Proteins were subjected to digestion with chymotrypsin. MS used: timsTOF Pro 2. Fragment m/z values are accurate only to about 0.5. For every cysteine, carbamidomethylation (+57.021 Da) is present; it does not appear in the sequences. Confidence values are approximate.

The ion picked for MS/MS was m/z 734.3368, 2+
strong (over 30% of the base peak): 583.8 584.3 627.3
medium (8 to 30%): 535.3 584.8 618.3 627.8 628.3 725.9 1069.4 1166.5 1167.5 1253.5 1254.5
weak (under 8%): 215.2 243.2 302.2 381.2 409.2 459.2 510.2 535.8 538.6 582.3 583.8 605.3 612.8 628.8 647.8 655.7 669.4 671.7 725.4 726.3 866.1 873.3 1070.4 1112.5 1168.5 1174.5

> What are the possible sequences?
TISPPSSMEEDKF [very strong]

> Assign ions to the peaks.
215.2 (b2), 302.2 (b3), 381.2 (b4-H2O), 409.2 (y3), 535.3 (y9++), 583.8 (y10++), 618.3 (y11-H2O++), 627.3 (y11++), 725.4 (parent-H2O++), 1069.4 (y9), 1070.4 (y9 isotope), 1166.5 (y10), 1174.5 (b11), 1253.5 (y11), 1254.5 (y11 isotope)

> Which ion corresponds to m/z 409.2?
The peak at m/z 409.2 comes from y3, that is, the last 3 residues (DKF), charge 1+.

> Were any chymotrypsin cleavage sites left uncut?
The peptide contains none.

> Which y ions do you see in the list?
y3, y9, y10 and y11.

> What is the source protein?
Microtubule-associated protein 1B (MAP1B, P46821), residues 1206 to 1218.